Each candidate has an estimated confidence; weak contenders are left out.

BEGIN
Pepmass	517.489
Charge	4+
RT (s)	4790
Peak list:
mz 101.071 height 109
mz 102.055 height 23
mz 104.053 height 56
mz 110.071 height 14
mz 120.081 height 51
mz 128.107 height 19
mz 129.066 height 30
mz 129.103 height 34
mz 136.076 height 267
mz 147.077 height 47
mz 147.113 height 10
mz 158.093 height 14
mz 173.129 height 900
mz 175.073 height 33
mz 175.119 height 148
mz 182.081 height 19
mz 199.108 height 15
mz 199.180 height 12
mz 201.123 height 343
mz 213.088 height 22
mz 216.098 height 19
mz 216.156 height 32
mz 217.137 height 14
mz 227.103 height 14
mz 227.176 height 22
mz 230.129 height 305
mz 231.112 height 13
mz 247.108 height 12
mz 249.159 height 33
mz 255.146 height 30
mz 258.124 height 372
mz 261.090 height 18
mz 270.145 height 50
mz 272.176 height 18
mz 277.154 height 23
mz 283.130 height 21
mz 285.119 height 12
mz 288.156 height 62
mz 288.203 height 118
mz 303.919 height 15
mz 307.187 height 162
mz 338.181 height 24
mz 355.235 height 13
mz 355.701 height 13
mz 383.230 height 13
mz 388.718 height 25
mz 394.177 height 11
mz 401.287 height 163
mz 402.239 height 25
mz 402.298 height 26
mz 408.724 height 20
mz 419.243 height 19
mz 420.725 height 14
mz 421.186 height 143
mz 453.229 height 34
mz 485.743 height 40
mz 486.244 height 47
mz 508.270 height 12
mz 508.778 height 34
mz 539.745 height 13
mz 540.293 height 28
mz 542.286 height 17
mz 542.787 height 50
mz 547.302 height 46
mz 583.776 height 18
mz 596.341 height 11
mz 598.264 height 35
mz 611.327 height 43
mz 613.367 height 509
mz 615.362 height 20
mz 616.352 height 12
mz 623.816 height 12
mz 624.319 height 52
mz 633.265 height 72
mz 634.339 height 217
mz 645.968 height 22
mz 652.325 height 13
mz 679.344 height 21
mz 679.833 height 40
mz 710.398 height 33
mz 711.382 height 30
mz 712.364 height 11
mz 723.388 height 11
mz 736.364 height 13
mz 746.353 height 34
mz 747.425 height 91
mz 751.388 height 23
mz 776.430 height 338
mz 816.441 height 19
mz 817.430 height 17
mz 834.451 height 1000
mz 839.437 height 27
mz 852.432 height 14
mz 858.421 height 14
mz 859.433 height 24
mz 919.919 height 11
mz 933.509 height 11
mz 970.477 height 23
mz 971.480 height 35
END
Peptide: MPEEDNKIDHFIMEYR
How sure: 90%
Calculated monoisotopic mass: 2065.9237 Da; Cleavages seen: 6 of 15; From protein: FSD1-like protein (Fsd1l, Q8BYN5); Residues: 188-203; Observed mass: 2065.927 Da
Peak identities: immonium E (102.055), immonium M (104.053), immonium H (110.071), immonium F (120.081), immonium Y (136.076), y1-NH3 (158.093), y1 (175.119), y2 (338.181), y4 (598.264), y15^3 (645.968), y6 (858.421), y14^2 (919.919)
Likely also present: SSQYLMEVAHDLR [z=3] - b2 (175.073), y2 (288.203), y5 (611.327), y6 (710.398), y7 (839.437), y8 (970.477)

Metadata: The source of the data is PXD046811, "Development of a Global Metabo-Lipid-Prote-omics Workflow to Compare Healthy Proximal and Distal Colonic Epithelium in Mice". The sample originates from Mus musculus. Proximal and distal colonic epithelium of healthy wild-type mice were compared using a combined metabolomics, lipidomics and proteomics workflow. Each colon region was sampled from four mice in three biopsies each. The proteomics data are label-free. The digesting enzyme was trypsin. The fragmentation method was HCD, and the measurements were made on Q Exactive HF-X.